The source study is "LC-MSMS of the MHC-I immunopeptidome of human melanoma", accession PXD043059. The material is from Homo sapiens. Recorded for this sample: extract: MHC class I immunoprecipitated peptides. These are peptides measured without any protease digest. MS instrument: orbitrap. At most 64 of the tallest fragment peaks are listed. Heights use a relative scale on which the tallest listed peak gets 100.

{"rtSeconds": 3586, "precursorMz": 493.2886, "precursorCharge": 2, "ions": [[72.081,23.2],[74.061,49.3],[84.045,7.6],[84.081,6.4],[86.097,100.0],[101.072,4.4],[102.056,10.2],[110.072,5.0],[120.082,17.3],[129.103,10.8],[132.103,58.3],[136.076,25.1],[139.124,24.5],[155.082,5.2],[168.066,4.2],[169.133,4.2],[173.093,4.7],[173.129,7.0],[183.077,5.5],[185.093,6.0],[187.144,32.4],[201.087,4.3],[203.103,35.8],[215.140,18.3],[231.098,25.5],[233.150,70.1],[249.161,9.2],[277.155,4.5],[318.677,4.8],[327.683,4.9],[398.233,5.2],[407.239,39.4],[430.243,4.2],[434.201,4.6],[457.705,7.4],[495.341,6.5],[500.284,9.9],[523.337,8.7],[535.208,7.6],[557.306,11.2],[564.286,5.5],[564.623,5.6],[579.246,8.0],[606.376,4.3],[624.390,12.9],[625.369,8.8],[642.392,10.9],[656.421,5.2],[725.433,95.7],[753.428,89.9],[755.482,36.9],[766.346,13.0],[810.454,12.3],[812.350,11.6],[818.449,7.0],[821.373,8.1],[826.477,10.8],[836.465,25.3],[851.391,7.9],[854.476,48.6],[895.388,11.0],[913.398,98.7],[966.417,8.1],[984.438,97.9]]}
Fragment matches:
132.103 → y1
233.150 → y2
642.392 → y6
755.482 → y7
231.098 → b2
500.284 → b4
557.306 → b5
327.683 → b6^2+
753.428 → b7
854.476 → b8
215.140 → y2-H2O
624.390 → y6-H2O
625.369 → y6-NH3
318.677 → b6-H2O^2+
836.465 → b8-H2O
74.061 → a1
203.103 → a2
725.433 → a7
826.477 → a8
155.082 → GP internal
72.081 → imm V
84.045 → imm E-H2O
86.097 → imm L/I
102.056 → imm E
Candidate: TEIRGPVTI - almost certain
Calculated monoisotopic mass: 984.5604 Da | Precursor mass error: +2.3 ppm | Share of listed intensity explained: 58% | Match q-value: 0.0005 | Protein: Ribosome biogenesis protein BMS1 homolog (BMS1, Q14692) | Position in protein: 112-120 | Precursor neutral mass: 984.563 Da | Residues whose order the peaks leave open: T1-E2